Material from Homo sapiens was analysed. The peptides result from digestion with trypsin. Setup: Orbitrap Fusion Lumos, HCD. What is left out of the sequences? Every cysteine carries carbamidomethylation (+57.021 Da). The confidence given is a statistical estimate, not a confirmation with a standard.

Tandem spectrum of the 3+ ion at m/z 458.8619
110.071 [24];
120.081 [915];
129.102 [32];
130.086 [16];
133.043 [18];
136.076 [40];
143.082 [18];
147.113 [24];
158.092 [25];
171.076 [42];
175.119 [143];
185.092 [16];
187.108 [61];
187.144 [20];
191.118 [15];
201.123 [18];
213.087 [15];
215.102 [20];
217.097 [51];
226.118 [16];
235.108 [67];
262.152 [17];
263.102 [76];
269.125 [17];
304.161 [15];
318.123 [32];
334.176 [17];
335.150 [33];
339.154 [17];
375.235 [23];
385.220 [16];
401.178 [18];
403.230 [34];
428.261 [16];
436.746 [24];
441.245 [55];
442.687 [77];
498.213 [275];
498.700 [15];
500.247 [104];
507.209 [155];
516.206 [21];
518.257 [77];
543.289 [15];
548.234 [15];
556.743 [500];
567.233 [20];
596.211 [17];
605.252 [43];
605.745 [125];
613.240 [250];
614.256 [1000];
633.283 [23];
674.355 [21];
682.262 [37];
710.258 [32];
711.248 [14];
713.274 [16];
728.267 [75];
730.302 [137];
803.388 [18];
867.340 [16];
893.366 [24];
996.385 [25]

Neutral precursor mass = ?
The calculation (m/z − 1.00728) × 3 returns 1373.564 Da.

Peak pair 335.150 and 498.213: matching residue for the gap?
The residue mass of tyrosine (Y) is 163.063, which matches the gap of 163.063.

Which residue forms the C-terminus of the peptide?
Arginine [R].

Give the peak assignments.
120.081 (imm(F)) | 133.043 (imm(C(cam))) | 136.076 (imm(Y)) | 158.092 (y1-NH3) | 175.119 (y1) | 187.108 (int. DV-CO) | 215.102 (int. DV) | 235.108 (a2) | 263.102 (b2) | 318.123 (y2-NH3) | 334.176 (a3) | 335.150 (y2) | 385.220 (int. VER) | 401.178 (int. ERD) | 442.687 (y6++) | 498.213 (y3) | 498.700 (y7-NH3++) | 500.247 (int. DVER) | 507.209 (y7++) | 516.206 (int. ERDN[+0.9840]) | 548.234 (y8-NH3++) | 556.743 (y8++) | 596.211 (y4-NH3) | 605.252 (y9-H2O++) | 605.745 (y9-NH3++) | 613.240 (y4) | 614.256 (y9++) | 710.258 (y5-H2O) | 728.267 (y5) | 867.340 (y6-NH3) | 996.385 (y7-NH3)

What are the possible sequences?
{"FDVERDN[+0.9840]YCR": "99%"}

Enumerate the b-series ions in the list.
b2.

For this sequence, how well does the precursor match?
We calculate m/z 458.8629, so the error is -2.3 ppm.